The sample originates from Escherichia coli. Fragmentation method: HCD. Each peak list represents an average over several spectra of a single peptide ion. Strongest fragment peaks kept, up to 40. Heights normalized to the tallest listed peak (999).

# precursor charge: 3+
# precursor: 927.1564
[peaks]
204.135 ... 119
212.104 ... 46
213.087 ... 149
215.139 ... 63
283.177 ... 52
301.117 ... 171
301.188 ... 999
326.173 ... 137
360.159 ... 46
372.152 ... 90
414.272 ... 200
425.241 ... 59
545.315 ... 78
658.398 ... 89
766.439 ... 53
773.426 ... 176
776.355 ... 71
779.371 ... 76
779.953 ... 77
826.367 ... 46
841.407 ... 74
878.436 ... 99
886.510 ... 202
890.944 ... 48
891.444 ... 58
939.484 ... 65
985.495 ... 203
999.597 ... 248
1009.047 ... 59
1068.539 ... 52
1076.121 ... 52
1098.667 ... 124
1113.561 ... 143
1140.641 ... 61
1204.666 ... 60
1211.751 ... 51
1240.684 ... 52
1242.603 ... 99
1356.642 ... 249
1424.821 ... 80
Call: GDQAEETILRENPDLVLLDIMLPGK
Reliability: confident
Alternative assignments: none found
Elemental formula: C121H203N31O41S
Cleavages seen: 15 of 24
Protein: Transcriptional regulatory protein RstA (rstA, P52108)
Species: Escherichia coli
Order not fixed by the main ion series: G1-Q3, E5-R10, P13-D14, G24-K25
Matched peaks: 204.135 [y2], 212.104 [int NP], 213.087 [int PD], 215.139 [int TI], 283.177 [y3-H2O], 301.117 [b3], 301.188 [y3], 326.173 [int PDL], 360.159 [int DIM], 372.152 [b4], 414.272 [y4], 425.241 [int PDLV], 545.315 [y5], 658.398 [y6], 773.426 [y7], 776.355 [b14-NH3++], 826.367 [b8-H2O], 841.407 [b15++], 886.510 [y8], 890.944 [b16++], 891.444 [b16++ 13C], 999.597 [y9], 1098.667 [y10], 1113.561 [b10], 1204.666 [y21++], 1211.751 [y11], 1242.603 [b11], 1356.642 [b12]